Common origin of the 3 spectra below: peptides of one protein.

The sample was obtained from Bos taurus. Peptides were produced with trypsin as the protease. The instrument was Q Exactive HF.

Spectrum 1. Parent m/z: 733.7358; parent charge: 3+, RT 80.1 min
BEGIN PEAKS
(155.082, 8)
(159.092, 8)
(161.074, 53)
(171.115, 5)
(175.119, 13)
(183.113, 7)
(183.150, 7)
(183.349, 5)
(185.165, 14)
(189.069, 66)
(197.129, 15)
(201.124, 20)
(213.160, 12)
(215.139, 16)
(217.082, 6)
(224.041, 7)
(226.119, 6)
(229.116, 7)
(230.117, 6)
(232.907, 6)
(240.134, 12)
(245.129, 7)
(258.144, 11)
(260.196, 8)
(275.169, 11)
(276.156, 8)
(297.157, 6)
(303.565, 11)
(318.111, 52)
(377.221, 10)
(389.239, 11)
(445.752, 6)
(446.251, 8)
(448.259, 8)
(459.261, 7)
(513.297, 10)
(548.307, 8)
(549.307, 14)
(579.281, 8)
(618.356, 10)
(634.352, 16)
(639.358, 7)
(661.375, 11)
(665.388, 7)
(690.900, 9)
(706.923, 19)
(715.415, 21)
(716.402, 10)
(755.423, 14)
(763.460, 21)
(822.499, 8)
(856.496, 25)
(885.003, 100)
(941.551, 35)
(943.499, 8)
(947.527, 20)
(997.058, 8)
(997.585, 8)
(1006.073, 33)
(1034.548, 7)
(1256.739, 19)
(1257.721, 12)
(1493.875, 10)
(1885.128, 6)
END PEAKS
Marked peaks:
885.003 y15++
189.069 b2
161.074 a2
318.111 b3
941.551 y16++
1006.073 y17++
856.496 y14++
763.460 y13++
947.527 y8
706.923 y12++
1256.739 y11
197.129 int PV
185.165 int VI-CO
213.160 int VI
389.239 y3
258.144 y2-H2O
513.297 int GWLR
276.156 y2
997.058 y17-H2O++
155.082 int GP
159.092 imm. W
665.388 y5
445.752 y7++
226.119 int PQ
171.115 int IG
Putative peptide: GMEIGWLRPVIGPQYLLEK (0.99)

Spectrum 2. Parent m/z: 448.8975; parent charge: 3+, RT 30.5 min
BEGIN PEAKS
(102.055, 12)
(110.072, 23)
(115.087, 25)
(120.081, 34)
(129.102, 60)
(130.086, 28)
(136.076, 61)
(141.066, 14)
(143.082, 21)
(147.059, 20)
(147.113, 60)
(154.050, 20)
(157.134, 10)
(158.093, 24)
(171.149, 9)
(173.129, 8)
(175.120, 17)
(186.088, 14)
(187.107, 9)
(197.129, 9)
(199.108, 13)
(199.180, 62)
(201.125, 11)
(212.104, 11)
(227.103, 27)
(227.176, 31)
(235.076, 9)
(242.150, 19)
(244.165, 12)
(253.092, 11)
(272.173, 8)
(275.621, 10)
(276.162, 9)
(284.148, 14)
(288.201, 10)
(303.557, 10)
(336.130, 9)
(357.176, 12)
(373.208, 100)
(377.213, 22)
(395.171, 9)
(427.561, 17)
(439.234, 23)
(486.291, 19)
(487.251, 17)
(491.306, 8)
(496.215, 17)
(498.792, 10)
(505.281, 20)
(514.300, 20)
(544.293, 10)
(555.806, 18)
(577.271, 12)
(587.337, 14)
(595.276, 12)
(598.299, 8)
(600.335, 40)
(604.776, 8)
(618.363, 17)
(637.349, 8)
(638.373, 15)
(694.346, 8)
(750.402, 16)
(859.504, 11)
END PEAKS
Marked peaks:
373.208 y3
136.076 imm. Y
147.113 y1
129.102 y1-H2O
130.086 y1-NH3
115.087 a2
110.072 imm. H
143.082 b2
486.291 y4
496.215 b5
750.402 y6
587.337 y5
577.271 b6-H2O
102.055 imm. E
595.276 b6
544.293 y9++
187.107 y3++
395.171 b4
Putative peptide: AADHTVYTLPEK (0.99)

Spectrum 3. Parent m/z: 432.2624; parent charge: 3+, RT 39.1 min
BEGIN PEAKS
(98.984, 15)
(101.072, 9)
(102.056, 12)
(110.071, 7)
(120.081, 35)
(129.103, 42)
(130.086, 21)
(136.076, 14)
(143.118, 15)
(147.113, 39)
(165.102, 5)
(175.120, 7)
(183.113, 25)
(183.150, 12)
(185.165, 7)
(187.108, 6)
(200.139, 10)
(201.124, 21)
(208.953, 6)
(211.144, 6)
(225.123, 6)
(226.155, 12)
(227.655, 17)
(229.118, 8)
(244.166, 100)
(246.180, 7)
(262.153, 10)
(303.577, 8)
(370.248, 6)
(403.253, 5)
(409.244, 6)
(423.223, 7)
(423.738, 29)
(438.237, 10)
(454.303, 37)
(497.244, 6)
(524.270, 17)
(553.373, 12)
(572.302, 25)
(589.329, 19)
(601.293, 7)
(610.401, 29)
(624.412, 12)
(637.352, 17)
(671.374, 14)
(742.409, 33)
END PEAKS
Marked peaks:
244.166 y2
129.103 y1-H2O
147.113 y1
454.303 y4
742.409 b7
572.302 b5
130.086 y1-NH3
227.655 y4++
671.374 b6
183.150 int PI-CO
624.412 y6
226.155 y2-H2O
553.373 y5
101.072 imm. Q
370.248 b3
211.144 int PI
Putative peptide: KLQSDVAVPIPK (0.99)

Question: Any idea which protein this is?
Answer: Zeta-crystallin (CRYZ, O97764).

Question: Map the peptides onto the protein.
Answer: KLQSDVAVPIPK (23-34), AADHTVYTLPEK (109-120), GMEIGWLRPVIGPQYLLEK (289-307).

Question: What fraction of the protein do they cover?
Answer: Residue count: 43 covered of 330 total (13%).